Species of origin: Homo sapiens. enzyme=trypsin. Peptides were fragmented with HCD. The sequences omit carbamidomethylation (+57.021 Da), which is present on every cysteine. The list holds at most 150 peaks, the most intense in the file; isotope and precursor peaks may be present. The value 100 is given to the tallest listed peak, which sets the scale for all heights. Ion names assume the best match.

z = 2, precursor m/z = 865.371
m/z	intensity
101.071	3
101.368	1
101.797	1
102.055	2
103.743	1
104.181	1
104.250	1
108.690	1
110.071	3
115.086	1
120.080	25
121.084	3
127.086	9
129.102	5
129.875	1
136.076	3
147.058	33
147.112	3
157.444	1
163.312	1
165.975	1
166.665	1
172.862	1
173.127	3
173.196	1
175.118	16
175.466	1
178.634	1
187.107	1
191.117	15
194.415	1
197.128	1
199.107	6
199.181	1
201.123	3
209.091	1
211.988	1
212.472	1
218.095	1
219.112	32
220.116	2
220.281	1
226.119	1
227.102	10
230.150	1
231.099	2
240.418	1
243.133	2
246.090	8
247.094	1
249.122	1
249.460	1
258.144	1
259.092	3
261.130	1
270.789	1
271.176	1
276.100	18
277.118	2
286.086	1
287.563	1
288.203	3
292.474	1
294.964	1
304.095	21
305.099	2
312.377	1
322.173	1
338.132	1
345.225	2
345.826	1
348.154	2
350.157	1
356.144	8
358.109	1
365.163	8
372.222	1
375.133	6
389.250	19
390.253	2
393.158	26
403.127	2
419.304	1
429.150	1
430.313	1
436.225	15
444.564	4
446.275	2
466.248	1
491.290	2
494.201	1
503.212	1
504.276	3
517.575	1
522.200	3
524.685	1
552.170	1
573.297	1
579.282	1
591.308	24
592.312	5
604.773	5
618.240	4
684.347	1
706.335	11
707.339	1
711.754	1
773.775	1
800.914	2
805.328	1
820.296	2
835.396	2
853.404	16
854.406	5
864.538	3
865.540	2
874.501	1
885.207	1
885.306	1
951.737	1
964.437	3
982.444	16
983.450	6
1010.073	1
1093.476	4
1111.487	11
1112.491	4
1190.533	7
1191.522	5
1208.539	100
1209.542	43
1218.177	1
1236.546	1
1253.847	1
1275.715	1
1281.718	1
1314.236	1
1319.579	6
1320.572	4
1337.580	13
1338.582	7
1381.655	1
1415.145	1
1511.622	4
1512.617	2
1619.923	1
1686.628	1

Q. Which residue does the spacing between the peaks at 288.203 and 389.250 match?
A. Subtraction gives 101.047, which matches the residue mass of threonine (T) (101.048).

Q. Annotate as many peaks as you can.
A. imm E 102.055; imm F 120.080; imm F isotope 121.084; y1 175.118; int EP-CO 199.107; int EP-H2O 209.091; int EP 227.102; int EE-CO 231.099; int EF-CO 249.122; int EE 259.092; y2-NH3 271.176; int EF 277.118; y2 288.203; int EPE-H2O 338.132; int EPE 356.144; a3 365.163; y3-NH3 372.222; y3 389.250; y3 isotope 390.253; b3 393.158; a4 494.201; int PEEF 503.212; y4 504.276; b4 522.200; y5-H2O 573.297; y5 591.308; y5 isotope 592.312; y10^2 604.773; int PEEFD 618.240; y6 706.335; y6 isotope 707.339; y7-H2O 835.396; y7 853.404; y7 isotope 854.406; y8-H2O 964.437; y8 982.444; y8 isotope 983.450; y9-H2O 1093.476; y9 1111.487; y9 isotope 1112.491; y10-H2O 1190.533; y10 1208.539; y10 isotope 1209.542; y11-H2O 1319.579; y11-H2O isotope 1320.572; y11 1337.580; y11 isotope 1338.582

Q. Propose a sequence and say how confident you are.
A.
  [Carbamyl]-FAMEPEEFDSDTLR, firm

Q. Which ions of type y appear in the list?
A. y1, y2, y3, y4, y5, y6, y7, y8, y9, y10 and y11.

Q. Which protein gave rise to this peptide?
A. Protein disulfide-isomerase A4 (PDIA4, P13667), residues 486 to 499.

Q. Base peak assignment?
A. Peak m/z 1208.539 -> y10: the last 10 residues (PEEFDSDTLR), charge 1+.

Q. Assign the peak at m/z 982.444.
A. The ion y8 gives the peak at m/z 982.444; it corresponds to the last 8 residues (EFDSDTLR), charge 1+.